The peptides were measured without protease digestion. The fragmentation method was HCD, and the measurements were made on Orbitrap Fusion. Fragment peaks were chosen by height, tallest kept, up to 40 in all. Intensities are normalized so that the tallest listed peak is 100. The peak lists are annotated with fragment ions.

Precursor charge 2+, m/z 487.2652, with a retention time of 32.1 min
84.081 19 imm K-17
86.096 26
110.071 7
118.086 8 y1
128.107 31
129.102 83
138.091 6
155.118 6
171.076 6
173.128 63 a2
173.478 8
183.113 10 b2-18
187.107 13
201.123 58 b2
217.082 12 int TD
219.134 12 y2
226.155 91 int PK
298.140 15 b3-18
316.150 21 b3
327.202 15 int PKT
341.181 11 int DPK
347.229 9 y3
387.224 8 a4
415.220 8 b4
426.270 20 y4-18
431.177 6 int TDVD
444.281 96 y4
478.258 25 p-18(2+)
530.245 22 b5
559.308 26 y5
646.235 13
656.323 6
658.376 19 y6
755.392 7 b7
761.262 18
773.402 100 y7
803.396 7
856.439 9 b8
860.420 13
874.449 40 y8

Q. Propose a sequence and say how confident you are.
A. VTDVDPKTV (99%)

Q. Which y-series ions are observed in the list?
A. y1, y2, y3, y4, y5, y6, y7 and y8.

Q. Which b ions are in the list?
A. b2, b3, b4, b5, b7 and b8.

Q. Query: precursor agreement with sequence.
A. Theoretical m/z = 487.2637, thus error = +3.2 ppm.